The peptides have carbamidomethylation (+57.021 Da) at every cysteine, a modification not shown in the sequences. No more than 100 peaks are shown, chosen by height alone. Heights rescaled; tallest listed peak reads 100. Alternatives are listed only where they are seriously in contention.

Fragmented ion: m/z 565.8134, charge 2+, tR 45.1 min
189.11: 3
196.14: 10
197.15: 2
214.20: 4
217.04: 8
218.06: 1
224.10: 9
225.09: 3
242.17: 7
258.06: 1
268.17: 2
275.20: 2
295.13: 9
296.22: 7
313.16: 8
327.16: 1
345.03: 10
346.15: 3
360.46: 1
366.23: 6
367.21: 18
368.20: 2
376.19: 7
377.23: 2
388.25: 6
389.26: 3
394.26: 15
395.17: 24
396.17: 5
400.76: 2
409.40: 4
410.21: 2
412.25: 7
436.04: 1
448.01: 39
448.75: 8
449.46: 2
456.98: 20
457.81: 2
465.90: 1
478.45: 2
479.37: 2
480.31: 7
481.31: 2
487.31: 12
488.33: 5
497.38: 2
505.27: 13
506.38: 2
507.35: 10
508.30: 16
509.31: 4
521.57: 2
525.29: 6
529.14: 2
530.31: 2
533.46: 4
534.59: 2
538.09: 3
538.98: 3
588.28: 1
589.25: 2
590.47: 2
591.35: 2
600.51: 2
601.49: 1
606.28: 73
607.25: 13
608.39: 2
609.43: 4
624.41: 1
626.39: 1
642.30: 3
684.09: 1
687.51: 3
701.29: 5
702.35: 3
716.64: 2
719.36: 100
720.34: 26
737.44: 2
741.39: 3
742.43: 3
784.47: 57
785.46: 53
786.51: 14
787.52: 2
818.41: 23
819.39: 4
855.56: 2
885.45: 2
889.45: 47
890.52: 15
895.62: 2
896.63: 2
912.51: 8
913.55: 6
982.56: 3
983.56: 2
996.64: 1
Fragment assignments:
y3+ +NSR: 376.19
y4+ +E: 505.27
y5+ +T: 606.28
y6+ +I: 719.36
y7+ +V: 818.41
y8+ +A: 889.45
b2+ +QL: 242.17
b3+ +A: 313.16
b4+ +V: 412.25
b5+ +I: 525.29
y4-H2O+: 487.31
y6-H2O+: 701.29
b2-H2O+: 224.10
b3-H2O+: 295.13
b4-H2O+: 394.26
b4-NH3+: 395.17
b5-H2O+: 507.35
b5-NH3+: 508.30
b6-NH3+: 609.43
a2+: 214.20
y3+ iso1: 377.23
b4-NH3+ iso1: 396.17
y4-H2O+ iso1: 488.33
y4+ iso1: 506.38
b5-NH3+ iso1: 509.31
y5+ iso1: 607.25
y6+ iso1: 720.34
y7+ iso1: 819.39
y8+ iso1: 890.52
Peptide call: QLAVITENSR
Probability correct: 0.99
Precursor mass error: +2.7 ppm | Matched intensity: 55% | Backbone bonds with an ion: 6 of 9 | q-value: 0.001 | Protein's organism: Mesomycoplasma hyopneumoniae | Observed mass: 1129.612 Da

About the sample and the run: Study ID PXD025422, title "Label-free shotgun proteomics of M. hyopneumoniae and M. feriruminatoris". Organisms in this study: Mesomycoplasma hyopneumoniae 232 and Mycoplasma feriruminatoris. Sample details: strain: 232; material: cells; medium: Hayflick medium without glucose with 0.5% sodium pyruvate; time: 48 h growth. The protease used was trypsin. Fragment spectra were generated by CID and measured on LTQ Orbitrap Velos. The fragment scans are low resolution (about ±0.5 m/z).